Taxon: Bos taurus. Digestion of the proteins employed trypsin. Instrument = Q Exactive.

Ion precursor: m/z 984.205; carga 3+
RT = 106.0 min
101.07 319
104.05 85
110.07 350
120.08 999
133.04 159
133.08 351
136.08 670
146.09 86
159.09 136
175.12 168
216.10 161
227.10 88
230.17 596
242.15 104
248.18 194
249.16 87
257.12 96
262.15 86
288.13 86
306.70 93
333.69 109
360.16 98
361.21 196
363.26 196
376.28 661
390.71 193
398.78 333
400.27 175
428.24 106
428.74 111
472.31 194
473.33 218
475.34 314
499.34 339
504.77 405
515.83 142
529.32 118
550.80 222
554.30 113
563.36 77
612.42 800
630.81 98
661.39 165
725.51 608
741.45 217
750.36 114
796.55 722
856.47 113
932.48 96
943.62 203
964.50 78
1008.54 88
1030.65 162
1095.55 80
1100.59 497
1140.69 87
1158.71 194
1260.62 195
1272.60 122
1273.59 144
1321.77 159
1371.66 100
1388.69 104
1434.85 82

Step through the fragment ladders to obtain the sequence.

The precursor at m/z 984.205, charge 3+, has a neutral mass of 2949.593 Da.

y ions, from the C-terminus, starting at water plus a proton (19.018):
y1 376.28: +357.26 = K(+229.16)
y2 475.34: +99.06 = V
y4 741.45: +266.11 = a mass that would fit E + H
y5 856.47: +115.02 = D
y7 1100.59: +244.12 = a mass that would fit F + P, or L/I + M
y8 1260.62: +160.03 = C(+57.02)
y9 1388.69: +128.07 = Q
Delta mass, final y ion to intact peptide (MH+): 1561.91 = an unassigned stretch

Reading the b ions from the N-terminus, with a proton (1.007) as the start:
b2 400.27: +399.26 = a mass that would fit A + V, or G + L/I, after taking off the terminal +229.16
b3 499.34: +99.07 = V
b4 612.42: +113.08 = L/I
b5 725.51: +113.09 = L/I
b6 796.55: +71.04 = A
b7 943.62: +147.07 = F
b8 1030.65: +87.03 = S
b9 1158.71: +128.06 = Q
b10 1321.77: +163.06 = Y
b11 1434.85: +113.08 = L/I

Given the precursor mass, the b ion at 1434.85 and the y ion at 1388.69 break bonds that are 128.07 apart: Q

From these steps alone: {399.26}VLLAFSQYLQQC[+57.0215]{244.12}D{266.11}VK[+229.1629]. I and L are not distinguished.

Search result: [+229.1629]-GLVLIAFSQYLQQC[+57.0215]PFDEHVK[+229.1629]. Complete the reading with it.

[+229.1629]-GL accounts for the 399.26 gap (calc. 399.268).
PF accounts for the 244.12 gap (calc. 244.121).
EH accounts for the 266.11 gap (calc. 266.102).
Its calculated mass is 2949.583 Da, and the precursor gives 2949.593.

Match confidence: very high, 99%
Peak labels:
| m/z | ion |
|---|---|
| 120.08 | imm(F) |
| 612.42 | b4 |
| 796.55 | b6 |
| 136.08 | imm(Y) |
| 376.28 | y1 |
| 725.51 | b5 |
| 230.17 | intact tag |
| 1100.59 | y7 |
| 110.07 | imm(H) |
| 499.34 | b3 |
| 101.07 | imm(Q) |
| 475.34 | y2 |
| 550.80 | y7²⁺ |
| 741.45 | y4 |
| 943.62 | b7 |
| 1260.62 | y8 |
| 1158.71 | b9 |
| 400.27 | b2 |
| 1030.65 | b8 |
| 216.10 | SQ internal |
| 1321.77 | b10 |
| 133.04 | imm(C(cam)) |
| 750.36 | y10-NH3²⁺ |
| 856.47 | y5 |
| 428.74 | y5²⁺ |
| 1388.69 | y9 |
| 242.15 | LQ internal |
| 1371.66 | y9-NH3 |
| 630.81 | y8²⁺ |
| 360.16 | PFD internal |
| 257.12 | QQ internal |
| 306.70 | y3²⁺ |
| 1140.69 | b9-H2O |
| 1434.85 | b11 |